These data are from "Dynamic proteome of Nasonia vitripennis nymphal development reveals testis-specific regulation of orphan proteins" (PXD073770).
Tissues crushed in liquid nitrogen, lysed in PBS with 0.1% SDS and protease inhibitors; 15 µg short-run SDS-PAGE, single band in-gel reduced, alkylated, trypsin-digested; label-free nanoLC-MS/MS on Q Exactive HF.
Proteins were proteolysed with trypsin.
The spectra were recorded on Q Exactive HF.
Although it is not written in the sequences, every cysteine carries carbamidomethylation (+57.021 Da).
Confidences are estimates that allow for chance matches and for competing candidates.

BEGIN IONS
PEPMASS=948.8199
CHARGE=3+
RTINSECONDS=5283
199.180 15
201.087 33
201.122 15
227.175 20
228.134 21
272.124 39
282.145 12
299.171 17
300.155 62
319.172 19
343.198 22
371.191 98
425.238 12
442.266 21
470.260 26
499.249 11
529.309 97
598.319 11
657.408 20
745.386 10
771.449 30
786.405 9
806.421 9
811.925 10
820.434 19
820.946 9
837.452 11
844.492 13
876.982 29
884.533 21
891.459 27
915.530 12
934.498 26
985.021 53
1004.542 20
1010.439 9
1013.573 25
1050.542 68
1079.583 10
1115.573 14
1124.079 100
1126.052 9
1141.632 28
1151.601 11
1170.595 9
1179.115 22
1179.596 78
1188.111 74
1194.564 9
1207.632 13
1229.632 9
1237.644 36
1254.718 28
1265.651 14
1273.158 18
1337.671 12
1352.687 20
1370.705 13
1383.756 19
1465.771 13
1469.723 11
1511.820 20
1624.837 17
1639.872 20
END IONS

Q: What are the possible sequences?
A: VAEAVQFMTDIQQELQELNKPIGSR
Confidence: 99%
Other candidates: none

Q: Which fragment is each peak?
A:
  201.087 int AE
  228.134 int VQ
  272.124 int AEA
  282.145 b3-H2O
  299.171 int AVQ
  300.155 b3
  319.172 y3
  343.198 a4
  371.191 b4
  442.266 a5
  470.260 b5
  499.249 int IQQE
  529.309 y5
  598.319 b6
  657.408 y6
  745.386 b7
  771.449 y7
  811.925 y14-NH3 2+
  820.434 y14 2+
  876.982 y15 2+
  884.533 y8
  934.498 y16 2+
  985.021 y17 2+
  1013.573 y9
  1050.542 y18 2+
  1115.573 y19-NH3 2+
  1124.079 y19 2+
  1141.632 y10
  1179.596 y20-NH3 2+
  1188.111 y20 2+
  1237.644 y21 2+
  1254.718 y11
  1273.158 y22 2+
  1337.671 y23 2+
  1383.756 y12
  1511.820 y13
  1639.872 y14

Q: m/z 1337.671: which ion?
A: The ion at m/z 1337.671 is y23 2+, corresponding to the last 23 residues (EAVQFMTDIQQELQELNKPIGSR), charge 2+.

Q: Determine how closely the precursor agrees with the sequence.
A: Theory gives m/z 948.8235; the error is then -3.8 ppm.